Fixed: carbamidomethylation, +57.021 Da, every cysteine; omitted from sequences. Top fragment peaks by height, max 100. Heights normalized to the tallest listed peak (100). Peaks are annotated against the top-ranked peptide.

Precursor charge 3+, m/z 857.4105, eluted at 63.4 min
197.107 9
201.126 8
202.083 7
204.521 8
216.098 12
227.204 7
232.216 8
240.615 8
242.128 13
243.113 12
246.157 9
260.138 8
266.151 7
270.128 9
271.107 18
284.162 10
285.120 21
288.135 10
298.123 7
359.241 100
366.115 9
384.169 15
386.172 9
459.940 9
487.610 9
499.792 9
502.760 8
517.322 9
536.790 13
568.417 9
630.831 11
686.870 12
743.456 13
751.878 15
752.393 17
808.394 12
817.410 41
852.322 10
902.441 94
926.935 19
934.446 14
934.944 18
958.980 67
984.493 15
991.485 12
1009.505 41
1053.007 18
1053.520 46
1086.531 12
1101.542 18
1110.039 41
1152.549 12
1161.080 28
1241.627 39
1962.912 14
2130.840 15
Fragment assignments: y2 +AR (246.157) | y3 +I (359.241) | y6 +IRD (743.456) | y9^2 +AEE (536.790) | y13^2 (751.878) | y14^2 +M (817.410) | y16^2 +SM(+15.99) (934.446) | b2 +WT (288.135) | y11-NH3 (1241.627) | y14-H2O^2 (808.394) | y16-CH4SO^2 (902.441) | b2-H2O (270.128) | b3-H2O (384.169) | a2 (260.138) | int SM(+15.99)M (366.115) | y16^2 isotope (934.944)
Peptide call: WTNSTISM(+15.99)MMLGEAEEIRDIAR (confidence 0.85)
Monoisotopic mass: 2569.1975 Da
Mass error: +4.7 ppm
Intensity explained: 40%
Bonds covered: 8 of 21
Residues whose order the peaks leave open: W1-T2, N3-I6, S7-M8, M10-E13, A14-E16, I17-D19, A21-R22

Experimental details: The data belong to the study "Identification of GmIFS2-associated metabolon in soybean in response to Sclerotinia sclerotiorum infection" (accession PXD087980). The sample under study is from Glycine max. The study looks for proteins that associate with soybean isoflavone synthase 2 (GmIFS2) in stems infected with Sclerotinia sclerotiorum, to characterise the isoflavonoid metabolon linked to glyceollin biosynthesis. GmIFS2-YFP transgenic plants were pulled down with anti-GFP beads and compared with wild-type extracts spiked with recombinant YFP, with three biological replicates per group. Sample details: strain: Williams 82; material: stem; genotype: GmIFS2-YFP transgenic; treatment: Sclerotinia sclerotiorum infection; extract: anti-GFP co-immunoprecipitation. The protease used was trypsin. Run on Q Exactive.